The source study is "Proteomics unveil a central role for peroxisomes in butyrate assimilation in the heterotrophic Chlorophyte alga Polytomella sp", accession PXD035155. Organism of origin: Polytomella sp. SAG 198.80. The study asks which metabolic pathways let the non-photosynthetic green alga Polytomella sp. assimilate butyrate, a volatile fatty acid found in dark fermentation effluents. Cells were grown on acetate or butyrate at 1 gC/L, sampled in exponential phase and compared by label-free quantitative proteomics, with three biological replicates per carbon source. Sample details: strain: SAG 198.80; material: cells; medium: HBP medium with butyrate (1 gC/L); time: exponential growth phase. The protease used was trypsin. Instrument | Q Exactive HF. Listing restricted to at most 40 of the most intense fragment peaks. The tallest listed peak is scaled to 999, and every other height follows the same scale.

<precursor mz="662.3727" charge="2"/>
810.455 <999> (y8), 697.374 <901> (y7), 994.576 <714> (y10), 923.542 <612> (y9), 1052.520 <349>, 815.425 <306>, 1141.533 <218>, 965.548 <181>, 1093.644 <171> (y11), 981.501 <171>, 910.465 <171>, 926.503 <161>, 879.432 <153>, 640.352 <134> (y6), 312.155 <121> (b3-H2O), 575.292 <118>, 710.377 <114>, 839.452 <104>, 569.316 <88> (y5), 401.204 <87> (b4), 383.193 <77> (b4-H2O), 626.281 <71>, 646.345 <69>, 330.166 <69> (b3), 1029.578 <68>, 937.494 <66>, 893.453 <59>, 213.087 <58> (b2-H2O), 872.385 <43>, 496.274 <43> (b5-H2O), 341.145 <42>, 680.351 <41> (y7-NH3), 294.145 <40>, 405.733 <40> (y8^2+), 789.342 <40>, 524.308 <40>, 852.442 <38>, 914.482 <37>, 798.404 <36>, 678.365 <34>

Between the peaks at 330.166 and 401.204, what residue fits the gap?
They sit 71.038 apart, and that matches alanine (A) (residue mass 71.037).

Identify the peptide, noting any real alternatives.
ETVALIGAHTVGR
ID confidence: very high

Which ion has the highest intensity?
The identity of the m/z 810.455 peak is y8: the last 8 residues (IGAHTVGR), charge 1+.

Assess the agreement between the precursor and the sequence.
We calculate m/z 662.3726, so the error is +0.1 ppm.